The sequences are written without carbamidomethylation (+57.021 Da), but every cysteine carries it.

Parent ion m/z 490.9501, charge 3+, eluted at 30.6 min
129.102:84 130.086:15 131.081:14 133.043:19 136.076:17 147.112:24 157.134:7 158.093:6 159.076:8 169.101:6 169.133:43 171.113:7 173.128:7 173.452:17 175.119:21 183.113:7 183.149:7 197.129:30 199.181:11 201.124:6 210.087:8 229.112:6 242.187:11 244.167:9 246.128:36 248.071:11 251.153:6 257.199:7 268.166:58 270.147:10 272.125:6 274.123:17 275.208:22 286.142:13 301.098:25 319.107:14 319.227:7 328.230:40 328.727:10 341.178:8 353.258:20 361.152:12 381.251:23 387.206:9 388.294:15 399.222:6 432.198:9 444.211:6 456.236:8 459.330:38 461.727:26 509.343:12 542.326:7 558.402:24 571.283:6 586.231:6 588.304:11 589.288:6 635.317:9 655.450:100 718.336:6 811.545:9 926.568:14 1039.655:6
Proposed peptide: ASCLLDGVPVALKK - near certain, 99%
Modified residues: only the fixed ones
Monoisotopic mass: 1469.8276 Da
Mass error: +0.6 ppm
Bonds covered: 11 of 13
Observed mass: 1469.828 Da
Order taken from the database: A1-S2, G7-V8
Labelled peaks: 147.112: y1; 275.208: y2; 388.294: y3; 459.330: y4; 558.402: y5; 655.450: y6; 328.230: y6^2; 811.545: y8; 926.568: y9; 1039.655: y10; 159.076: b2; 319.107: b3; 432.198: b4; 129.102: y1-18; 130.086: y1-17; 257.199: y2-18; 301.098: b3-18; 131.081: a2; 268.166: int PVA; 272.125: int DGV; 286.142: int LDG; 381.251: int PVAL; 387.206: int CLL; 399.222: int LLDG; 509.343: int PVALK; 133.043: Imm-C(cam)

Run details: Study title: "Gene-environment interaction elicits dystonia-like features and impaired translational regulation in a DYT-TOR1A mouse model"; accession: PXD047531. The biological source of the sample is Mus musculus. Recorded for this sample: material: cerebral cortex; treatment: naive (no nerve injury); fraction: 5. Proteins were subjected to digestion with trypsin. Acquired on Orbitrap Fusion with HCD.